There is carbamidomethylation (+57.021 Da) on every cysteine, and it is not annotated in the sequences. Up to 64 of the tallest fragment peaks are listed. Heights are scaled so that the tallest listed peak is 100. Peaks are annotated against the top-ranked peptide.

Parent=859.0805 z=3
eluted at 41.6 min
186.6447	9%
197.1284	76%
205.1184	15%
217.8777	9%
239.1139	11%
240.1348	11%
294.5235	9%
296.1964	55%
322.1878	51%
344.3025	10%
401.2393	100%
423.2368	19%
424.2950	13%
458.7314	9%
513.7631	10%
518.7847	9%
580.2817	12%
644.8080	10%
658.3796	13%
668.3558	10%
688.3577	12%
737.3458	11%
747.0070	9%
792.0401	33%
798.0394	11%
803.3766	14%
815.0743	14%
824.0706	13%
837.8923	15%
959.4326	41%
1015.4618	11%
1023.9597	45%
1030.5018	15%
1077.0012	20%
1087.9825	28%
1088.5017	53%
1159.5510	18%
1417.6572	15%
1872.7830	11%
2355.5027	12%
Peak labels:
- 197.1284: int(PV)
- 205.1184: y2
- 239.1139: int(HT)
- 296.1964: int(PVV)
- 322.1878: b3
- 401.2393: y4
- 423.2368: b4
- 424.2950: int(KPVV)
- 458.7314: b8(2+)
- 513.7631: b9-H2O(2+)
- 580.2817: b10(2+)
- 644.8080: b11(2+)
- 658.3796: y6
- 688.3577: b6
- 803.3766: b7
- 837.8923: b14(2+)
- 959.4326: b16(2+)
- 1023.9597: b17(2+)
- 1030.5018: y9
- 1077.0012: y18(2+)
- 1087.9825: b18(2+)
- 1159.5510: b10
- 1417.6572: b12
Proposed peptide: IAHTHQDLQDEEKEQDEKPVVS
Confidence: 99%
Other contenders: -
PTMs: none; Calculated mass: 2574.2198 Da; Precursor mass error: -0.0 ppm; Share of listed intensity explained: 72%; Cleavages seen: 14 of 21; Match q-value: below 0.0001; Source protein: Uncharacterized protein YpjQ (ypjQ, P54173); Neutral mass: 2574.220 Da; Stretches of unproven order: I1-H3, H5-Q6, Q9-D10, Q15-D16, P19-V20, V21-S22

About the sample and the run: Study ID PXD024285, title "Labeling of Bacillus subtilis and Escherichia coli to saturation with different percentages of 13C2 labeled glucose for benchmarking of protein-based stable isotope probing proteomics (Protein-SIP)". Organisms in this study: Escherichia coli and Bacillus subtilis subsp. subtilis 6051-HGW. Sample details: strain: ATCC 6051; material: cells; medium: Bacillus minimal medium with glucose; treatment: glucose-2-13C labeling; dose: 0% 13C2 glucose (natural abundance). Digestion enzyme: trypsin. The instrument was Q Exactive Plus, and the fragmentation method was HCD.